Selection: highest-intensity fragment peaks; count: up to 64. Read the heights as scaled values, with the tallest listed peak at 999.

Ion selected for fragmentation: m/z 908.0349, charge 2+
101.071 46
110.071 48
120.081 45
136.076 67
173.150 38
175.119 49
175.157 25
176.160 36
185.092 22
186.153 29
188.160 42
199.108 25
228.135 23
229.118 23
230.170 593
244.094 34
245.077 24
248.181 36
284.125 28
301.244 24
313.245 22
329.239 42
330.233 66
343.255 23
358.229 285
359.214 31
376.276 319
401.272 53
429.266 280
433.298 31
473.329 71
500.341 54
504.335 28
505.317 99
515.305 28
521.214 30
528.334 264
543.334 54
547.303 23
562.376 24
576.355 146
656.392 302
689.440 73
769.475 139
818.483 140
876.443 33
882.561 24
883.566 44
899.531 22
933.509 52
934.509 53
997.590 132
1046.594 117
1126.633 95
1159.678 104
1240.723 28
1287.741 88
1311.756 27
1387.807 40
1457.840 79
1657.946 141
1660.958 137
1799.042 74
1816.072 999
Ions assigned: 376.28: y1 | 505.32: y2 | 576.36: y3 | 689.44: y4 | 818.48: y5 | 933.51: y6 | 1046.59: y7 | 1159.68: y8 | 1287.74: y9 | 1457.84: y11 | 358.23: b1 | 429.27: b2 | 528.33: b3 | 656.39: b4 | 769.48: b5 | 882.56: b6 | 997.59: b7 | 1126.63: b8 | 330.23: a1 | 401.27: a2 | 500.34: a3 | 228.14: internal VQ | 229.12: internal LD | 245.08: internal DE | 101.07: imm. Q | 230.17: whole tag | 934.51: y6 M+1
Proposed peptide: (tmt)-QAVQILDELAEK(tmt)
Certainty: 0.99
Mods: a TMT 6/10/11-plex tag on the N-terminus and a TMT 6/10/11-plex tag on K12 | Chemical formula: C75[13C]8H141N17[15N]2O25 | Backbone bonds with an ion: 11 of 11 | Organism: Homo sapiens | Precursor neutral mass: 1814.055 Da | Residues whose order the peaks leave open: none

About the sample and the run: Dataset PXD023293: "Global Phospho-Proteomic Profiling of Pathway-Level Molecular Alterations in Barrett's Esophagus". The sample is from Homo sapiens. The sample: material: esophageal biopsy; multiplexed: Barrett's esophagus, paired adjacent normal and non-Barrett's control biopsies. Enzymatic digestion was performed using trypsin. Acquisition instrument: Q Exactive HF-X. Fragment peaks have been charge-reduced to 1+ wherever their charge could be determined.